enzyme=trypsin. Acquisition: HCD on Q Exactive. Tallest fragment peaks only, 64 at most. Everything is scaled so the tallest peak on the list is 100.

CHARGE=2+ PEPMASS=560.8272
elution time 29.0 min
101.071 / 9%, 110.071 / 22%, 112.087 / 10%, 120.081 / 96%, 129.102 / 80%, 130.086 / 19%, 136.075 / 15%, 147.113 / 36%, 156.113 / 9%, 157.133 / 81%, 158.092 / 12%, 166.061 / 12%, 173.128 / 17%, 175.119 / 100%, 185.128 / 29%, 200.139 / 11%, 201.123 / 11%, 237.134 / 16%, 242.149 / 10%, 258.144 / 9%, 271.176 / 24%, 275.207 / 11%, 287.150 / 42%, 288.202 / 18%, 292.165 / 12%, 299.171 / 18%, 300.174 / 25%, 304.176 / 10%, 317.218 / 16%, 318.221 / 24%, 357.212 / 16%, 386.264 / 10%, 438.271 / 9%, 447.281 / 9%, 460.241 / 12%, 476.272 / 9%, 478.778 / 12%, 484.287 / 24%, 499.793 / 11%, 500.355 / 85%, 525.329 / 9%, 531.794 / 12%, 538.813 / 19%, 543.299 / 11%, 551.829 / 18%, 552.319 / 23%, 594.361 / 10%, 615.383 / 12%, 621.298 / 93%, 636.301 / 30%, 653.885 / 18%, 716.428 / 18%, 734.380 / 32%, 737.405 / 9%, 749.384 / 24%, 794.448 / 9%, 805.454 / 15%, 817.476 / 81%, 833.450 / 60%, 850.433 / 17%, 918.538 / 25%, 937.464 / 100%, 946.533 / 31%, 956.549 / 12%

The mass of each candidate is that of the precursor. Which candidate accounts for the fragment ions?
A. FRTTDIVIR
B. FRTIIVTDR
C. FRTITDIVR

A

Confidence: near certain
Peak labels: [(112.087, "R-NH3 immonium"), (120.081, "F immonium"), (158.092, "y1-NH3"), (175.119, "y1"), (271.176, "y2-NH3"), (287.150, "b2-NH3"), (288.202, "y2"), (304.176, "b2"), (478.778, "y8-NH3^2"), (500.355, "y4"), (615.383, "y5"), (621.298, "b5"), (716.428, "y6"), (734.380, "b6"), (805.454, "a7"), (817.476, "y7"), (833.450, "b7"), (918.538, "a8"), (946.533, "b8"), (956.549, "y8-NH3")]